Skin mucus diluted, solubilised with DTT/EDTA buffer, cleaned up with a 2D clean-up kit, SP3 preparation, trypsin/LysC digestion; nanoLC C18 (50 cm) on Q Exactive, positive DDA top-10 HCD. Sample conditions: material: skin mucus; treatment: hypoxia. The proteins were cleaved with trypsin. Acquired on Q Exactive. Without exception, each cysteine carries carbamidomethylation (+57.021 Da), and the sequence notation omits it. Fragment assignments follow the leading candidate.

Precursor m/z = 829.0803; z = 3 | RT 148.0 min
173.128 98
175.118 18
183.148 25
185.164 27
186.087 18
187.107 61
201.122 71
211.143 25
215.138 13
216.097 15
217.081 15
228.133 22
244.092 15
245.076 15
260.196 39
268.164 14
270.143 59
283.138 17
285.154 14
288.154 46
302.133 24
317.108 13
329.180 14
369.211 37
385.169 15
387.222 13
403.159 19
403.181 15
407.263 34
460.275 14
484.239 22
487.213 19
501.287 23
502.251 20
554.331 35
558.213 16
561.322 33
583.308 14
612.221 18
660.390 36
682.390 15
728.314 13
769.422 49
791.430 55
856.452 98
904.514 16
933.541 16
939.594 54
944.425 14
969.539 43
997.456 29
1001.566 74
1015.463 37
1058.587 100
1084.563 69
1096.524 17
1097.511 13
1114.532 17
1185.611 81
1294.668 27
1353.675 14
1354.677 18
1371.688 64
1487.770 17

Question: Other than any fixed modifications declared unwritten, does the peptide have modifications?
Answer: No, there is none to report.

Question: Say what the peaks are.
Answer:
260.196	y2
407.263	y3
554.331	y4
682.390	y5
769.422	y6
856.452	y7
969.539	y8
1084.563	y9
1185.611	y10
1371.688	y11
187.107	b2
288.154	b3
387.222	b4
944.425	b9
1015.463	b10
1114.532	b11
1353.675	y11-H2O
270.143	b3-H2O
369.211	b4-H2O
997.456	b10-H2O
1096.524	b11-H2O
1097.511	b11-NH3
173.128	internal VT-CO
186.087	internal GQ
201.122	internal VT
216.097	internal SQ
217.081	internal TD
228.133	internal VQ
244.092	internal QD
245.076	internal DE
329.180	internal TVQ
403.159	internal WTD
403.181	internal DLSS
1354.677	y11-H2O+i

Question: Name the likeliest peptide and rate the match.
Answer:
- SVTVQDEGQAVWTDLSSQFFLK | 99%

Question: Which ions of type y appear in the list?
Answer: y2, y3, y4, y5, y6, y7, y8, y9, y10 and y11.

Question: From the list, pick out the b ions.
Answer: b2, b3, b4, b9, b10 and b11.